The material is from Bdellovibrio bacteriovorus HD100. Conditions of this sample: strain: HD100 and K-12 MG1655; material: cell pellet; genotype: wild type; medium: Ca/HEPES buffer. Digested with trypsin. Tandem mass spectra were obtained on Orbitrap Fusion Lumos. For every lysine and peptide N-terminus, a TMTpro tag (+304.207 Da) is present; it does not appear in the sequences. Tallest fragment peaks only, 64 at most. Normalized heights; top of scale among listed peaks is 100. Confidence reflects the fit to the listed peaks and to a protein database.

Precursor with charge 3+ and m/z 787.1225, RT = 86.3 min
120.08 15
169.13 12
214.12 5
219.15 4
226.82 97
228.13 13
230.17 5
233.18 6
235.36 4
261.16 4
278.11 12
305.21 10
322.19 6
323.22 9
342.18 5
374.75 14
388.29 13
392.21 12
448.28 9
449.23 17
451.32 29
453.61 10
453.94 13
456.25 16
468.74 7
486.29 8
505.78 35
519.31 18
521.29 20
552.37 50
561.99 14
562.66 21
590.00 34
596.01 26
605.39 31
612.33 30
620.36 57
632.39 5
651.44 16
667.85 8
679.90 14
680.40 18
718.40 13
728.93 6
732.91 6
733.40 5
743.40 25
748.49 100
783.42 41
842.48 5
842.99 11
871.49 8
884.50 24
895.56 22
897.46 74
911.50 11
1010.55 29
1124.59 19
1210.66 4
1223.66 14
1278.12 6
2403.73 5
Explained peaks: 451.32 is y1 +K, 552.37 is y2 +T, 651.44 is y3 +V, 748.49 is y4 +P, 374.75 is y4^2+, 895.56 is y5 +F, 448.28 is y5^2+, 521.29 is b2 +TD, 620.36 is b3 +V, 783.42 is b4 +Y, 897.46 is b5 +N, 1010.55 is b6 +L, 1124.59 is b7 +N, 1223.66 is b8 +V, 214.12 is internal NV, 228.13 is internal NL, 261.16 is internal LF, 278.11 is internal YN, 342.18 is internal NLN, 120.08 is immonium F, 305.21 is cleaved tag
Proposed sequence: TDVYNLNVQLFPVTK, almost certain
Calculated mass: 2358.3444 Da; Precursor mass error: +0.5 ppm; Matched intensity: 47%; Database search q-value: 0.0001; Source protein: DUF4423 domain-containing protein (Bd3758, Q6MH07); Precursor neutral mass: 2358.346 Da; Residues whose order the peaks leave open: T1-D2, Q9-L10